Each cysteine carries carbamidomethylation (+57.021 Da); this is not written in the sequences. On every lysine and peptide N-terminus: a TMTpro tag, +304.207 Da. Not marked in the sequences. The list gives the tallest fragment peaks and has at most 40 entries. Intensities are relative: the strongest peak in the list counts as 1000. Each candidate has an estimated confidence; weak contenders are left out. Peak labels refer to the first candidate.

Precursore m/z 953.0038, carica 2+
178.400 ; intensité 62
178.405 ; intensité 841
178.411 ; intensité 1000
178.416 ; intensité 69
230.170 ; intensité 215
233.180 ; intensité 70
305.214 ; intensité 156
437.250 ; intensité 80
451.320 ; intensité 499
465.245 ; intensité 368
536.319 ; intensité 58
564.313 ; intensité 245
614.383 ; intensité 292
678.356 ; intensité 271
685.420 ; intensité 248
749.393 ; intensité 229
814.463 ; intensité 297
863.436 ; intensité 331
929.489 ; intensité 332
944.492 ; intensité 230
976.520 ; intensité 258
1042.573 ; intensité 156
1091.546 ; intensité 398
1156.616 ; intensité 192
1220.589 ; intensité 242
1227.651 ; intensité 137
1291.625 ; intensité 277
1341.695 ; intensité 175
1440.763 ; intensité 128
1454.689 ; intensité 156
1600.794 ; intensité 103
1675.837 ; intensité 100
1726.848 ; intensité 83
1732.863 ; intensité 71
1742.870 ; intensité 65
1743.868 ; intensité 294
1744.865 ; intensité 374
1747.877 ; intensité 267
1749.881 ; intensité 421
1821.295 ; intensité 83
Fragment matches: 451.320 -> y1 +K, 614.383 -> y2 +Y, 685.420 -> y3 +A, 814.463 -> y4 +E, 929.489 -> y5 +D, 1042.573 -> y6 +I, 1156.616 -> y7 +N, 1227.651 -> y8 +A, 1341.695 -> y9 +N, 1440.763 -> y10 +V, 465.245 -> b1 +C, 564.313 -> b2 +V, 678.356 -> b3 +N, 749.393 -> b4 +A, 863.436 -> b5 +N, 976.520 -> b6 +I, 1091.546 -> b7 +D, 1220.589 -> b8 +E, 1291.625 -> b9 +A, 1454.689 -> b10 +Y, 437.250 -> a1, 536.319 -> a2, 944.492 -> precursor-NH3++, 305.214 -> tag ion
Interpretation: CVNANIDEAYK
Confidence: confident
Modifications: only the fixed ones; Chemical formula: C70[13C]14H135N17[15N]4O26S; Calculated mass: 1903.9959 Da; Precursor error: -1.5 ppm; Bond coverage: 10 of 10; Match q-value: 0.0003; Neutral mass: 1903.993 Da; Termini: one end was not made by the enzyme

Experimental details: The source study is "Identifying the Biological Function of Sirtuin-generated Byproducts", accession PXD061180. Sample origin: Homo sapiens. The proteins were cleaved with trypsin. Fragment spectra were generated by HCD and measured on Orbitrap Fusion Lumos.